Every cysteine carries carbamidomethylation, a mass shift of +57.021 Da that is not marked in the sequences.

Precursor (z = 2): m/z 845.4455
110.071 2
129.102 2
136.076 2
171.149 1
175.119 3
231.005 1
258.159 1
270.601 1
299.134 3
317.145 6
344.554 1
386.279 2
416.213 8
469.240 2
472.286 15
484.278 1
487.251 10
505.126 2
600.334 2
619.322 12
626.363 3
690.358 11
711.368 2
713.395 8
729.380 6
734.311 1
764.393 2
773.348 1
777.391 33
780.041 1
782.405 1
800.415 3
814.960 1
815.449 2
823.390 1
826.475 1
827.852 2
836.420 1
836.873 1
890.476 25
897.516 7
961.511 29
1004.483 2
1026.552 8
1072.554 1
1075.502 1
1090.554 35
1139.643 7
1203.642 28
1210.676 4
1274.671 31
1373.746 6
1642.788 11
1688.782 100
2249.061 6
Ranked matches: {"STQVALEALSAM[+15.9949]PTVR": "99%"}
Calculated mass: 1688.8767 Da | Share of listed intensity explained: 67% | Bond coverage: 11 of 15 | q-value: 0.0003 | Taxon: Mus musculus
Matched peaks: 175.119: y1 | 299.134: b3-H2O | 317.145: b3 | 416.213: b4 | 469.240: b5-H2O | 472.286: y4 | 487.251: b5 | 600.334: b6 | 619.322: y5 | 626.363: y6-CH4SO | 690.358: y6 | 711.368: b7-H2O | 713.395: y7-CH4SO | 729.380: b7 | 777.391: y7 | 782.405: b8-H2O | 800.415: b8 | 826.475: y8-CH4SO | 890.476: y8 | 897.516: y9-CH4SO | 961.511: y9 | 1026.552: y10-CH4SO | 1090.554: y10 | 1139.643: y11-CH4SO | 1203.642: y11 | 1210.676: y12-CH4SO | 1274.671: y12 | 1373.746: y13

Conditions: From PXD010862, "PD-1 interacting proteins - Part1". Sample origin: Mus musculus. The sample: material: CD4+ effector T cells; extract: Strep-Tactin affinity purification of PD-1 complexes. Cleaved with trypsin. The peptides were measured on Orbitrap Fusion Lumos. Note that fragments of known charge are reported as if singly charged.